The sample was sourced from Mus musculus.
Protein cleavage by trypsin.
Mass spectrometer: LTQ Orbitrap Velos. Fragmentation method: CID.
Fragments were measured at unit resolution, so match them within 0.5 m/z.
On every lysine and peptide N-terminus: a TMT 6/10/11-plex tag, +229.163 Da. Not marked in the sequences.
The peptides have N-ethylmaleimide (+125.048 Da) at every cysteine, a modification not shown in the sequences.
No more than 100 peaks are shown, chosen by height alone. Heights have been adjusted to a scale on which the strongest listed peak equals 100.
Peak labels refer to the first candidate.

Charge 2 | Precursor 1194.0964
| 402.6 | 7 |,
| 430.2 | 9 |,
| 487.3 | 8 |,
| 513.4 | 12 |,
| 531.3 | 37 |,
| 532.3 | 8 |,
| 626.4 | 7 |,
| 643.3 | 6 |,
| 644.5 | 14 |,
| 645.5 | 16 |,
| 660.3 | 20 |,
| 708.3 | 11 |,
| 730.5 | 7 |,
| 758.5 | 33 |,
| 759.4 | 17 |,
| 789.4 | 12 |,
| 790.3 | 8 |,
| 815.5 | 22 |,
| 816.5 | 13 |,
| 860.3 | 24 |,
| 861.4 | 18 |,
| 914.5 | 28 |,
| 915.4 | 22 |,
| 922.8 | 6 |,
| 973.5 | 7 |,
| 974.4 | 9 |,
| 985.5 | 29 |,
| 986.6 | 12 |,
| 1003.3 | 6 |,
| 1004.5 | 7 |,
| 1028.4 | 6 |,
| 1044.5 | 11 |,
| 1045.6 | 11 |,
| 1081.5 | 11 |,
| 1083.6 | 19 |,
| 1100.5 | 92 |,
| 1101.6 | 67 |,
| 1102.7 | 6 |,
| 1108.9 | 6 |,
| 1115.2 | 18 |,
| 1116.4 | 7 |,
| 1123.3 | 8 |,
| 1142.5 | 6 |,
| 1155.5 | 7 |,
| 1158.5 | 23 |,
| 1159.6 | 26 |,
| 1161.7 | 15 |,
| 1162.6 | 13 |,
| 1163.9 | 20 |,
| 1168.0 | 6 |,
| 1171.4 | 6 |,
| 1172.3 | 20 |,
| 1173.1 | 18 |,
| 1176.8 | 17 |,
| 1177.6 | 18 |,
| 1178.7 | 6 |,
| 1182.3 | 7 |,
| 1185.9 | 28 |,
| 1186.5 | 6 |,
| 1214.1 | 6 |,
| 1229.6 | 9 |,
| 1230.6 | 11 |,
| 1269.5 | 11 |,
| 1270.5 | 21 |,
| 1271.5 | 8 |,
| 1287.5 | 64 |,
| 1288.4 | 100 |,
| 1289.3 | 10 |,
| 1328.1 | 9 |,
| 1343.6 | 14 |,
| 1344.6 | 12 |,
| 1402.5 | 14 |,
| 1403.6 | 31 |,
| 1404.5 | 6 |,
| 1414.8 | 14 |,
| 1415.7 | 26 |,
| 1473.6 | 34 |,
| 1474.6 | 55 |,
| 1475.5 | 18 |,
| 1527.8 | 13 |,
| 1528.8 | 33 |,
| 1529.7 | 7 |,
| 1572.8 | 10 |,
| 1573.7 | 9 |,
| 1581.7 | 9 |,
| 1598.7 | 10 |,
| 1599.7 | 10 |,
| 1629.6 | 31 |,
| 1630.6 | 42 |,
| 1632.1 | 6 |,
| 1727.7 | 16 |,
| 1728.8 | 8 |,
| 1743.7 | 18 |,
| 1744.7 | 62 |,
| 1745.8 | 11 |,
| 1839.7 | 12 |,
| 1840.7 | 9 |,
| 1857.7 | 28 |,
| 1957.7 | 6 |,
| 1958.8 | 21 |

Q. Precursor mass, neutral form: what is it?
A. (m/z − 1.00728) × 2 = 2386.178 Da.

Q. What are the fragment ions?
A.
* 660.3 = y4
* 789.4 = y5
* 860.3 = y6
* 973.5 = y7
* 1044.5 = y8
* 1158.5 = y9
* 1287.5 = y10
* 1402.5 = y11
* 1473.6 = y12
* 1572.8 = y13
* 1629.6 = y14
* 1743.7 = y15
* 1957.7 = y17
* 430.2 = b2
* 644.5 = b4
* 758.5 = b5
* 815.5 = b6
* 914.5 = b7
* 985.5 = b8
* 1100.5 = b9
* 1229.6 = b10
* 1343.6 = b11
* 1414.8 = b12
* 1527.8 = b13
* 1598.7 = b14
* 1727.7 = b15
* 643.3 = y4-NH3
* 1269.5 = y10-H2O
* 1270.5 = y10-NH3
* 513.4 = b3-H2O
* 626.4 = b4-H2O
* 1083.6 = b9-NH3
* 1581.7 = b14-NH3
* 730.5 = a5
* 531.3 = b3 or y3
* 1839.7 = y16-NH3 or b16-NH3
* 1185.9 = precursor-NH3++
* 759.4 = b5 iso1
* 816.5 = b6 iso1
* 986.6 = b8 iso1
* 1101.6 = b9 iso1
* 1271.5 = y10-NH3 iso1
* 1344.6 = b11 iso1
* 1573.7 = y13 iso1
* 1599.7 = b14 iso1
* 1728.8 = b15 iso1

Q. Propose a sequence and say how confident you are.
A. SLTINGVADENALAEECQR (confident)

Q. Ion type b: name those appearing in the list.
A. b2, b4, b5, b6, b7, b8, b9, b10, b11, b12, b13, b14 and b15.